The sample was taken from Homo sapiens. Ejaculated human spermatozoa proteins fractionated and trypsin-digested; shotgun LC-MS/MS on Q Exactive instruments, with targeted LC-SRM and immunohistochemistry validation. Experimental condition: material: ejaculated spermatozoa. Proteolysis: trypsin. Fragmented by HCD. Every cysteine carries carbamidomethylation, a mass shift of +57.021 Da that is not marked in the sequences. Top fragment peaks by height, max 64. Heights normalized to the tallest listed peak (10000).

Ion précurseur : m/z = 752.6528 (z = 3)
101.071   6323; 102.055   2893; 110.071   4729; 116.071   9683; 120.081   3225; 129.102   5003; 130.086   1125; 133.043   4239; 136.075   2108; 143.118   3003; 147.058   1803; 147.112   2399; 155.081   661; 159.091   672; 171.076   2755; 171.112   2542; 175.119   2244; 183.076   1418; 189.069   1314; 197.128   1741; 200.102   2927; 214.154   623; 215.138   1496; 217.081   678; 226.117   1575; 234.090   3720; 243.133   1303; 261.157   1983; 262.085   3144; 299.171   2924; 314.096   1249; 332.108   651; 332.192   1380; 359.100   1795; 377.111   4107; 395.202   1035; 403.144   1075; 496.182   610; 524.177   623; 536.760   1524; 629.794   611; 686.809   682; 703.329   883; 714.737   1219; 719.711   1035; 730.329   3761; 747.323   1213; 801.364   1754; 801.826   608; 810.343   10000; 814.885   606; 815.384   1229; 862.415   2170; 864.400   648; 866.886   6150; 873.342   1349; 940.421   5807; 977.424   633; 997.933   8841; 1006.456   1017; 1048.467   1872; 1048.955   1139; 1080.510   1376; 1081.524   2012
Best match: CTDFLCSNADRDQATYYR
Certainty: very high
Formula: C93H138N28O34S2
Calculated monoisotopic mass: 2254.9372 Da
Precursor mass error: -0.3 ppm
Protein: GLIPR1-like protein 2 (GLIPR1L2, Q4G1C9)
Location: 218-235
Taxon: Homo sapiens
Precursor neutral mass: 2254.937 Da
Order taken from the database: C1-T2, A9-D10, R11-Y17
Matched peaks: y13²⁺ = 810.34; y16²⁺ = 997.93; Imm-Q = 101.07; y14²⁺ = 866.89; y15²⁺ = 940.42; a1 = 133.04; b3 = 377.11; y12²⁺ = 730.33; a2 = 234.09; Imm-F = 120.08; b2 = 262.09; internal QA = 200.10; y1 = 175.12; Imm-Y = 136.08; internal FL = 261.16; b3-H2O = 359.10; y8²⁺ = 536.76; y11²⁺ = 686.81; internal TD = 217.08; b4 = 524.18; y10²⁺ = 629.79; a4 = 496.18; y13-NH3²⁺ = 801.83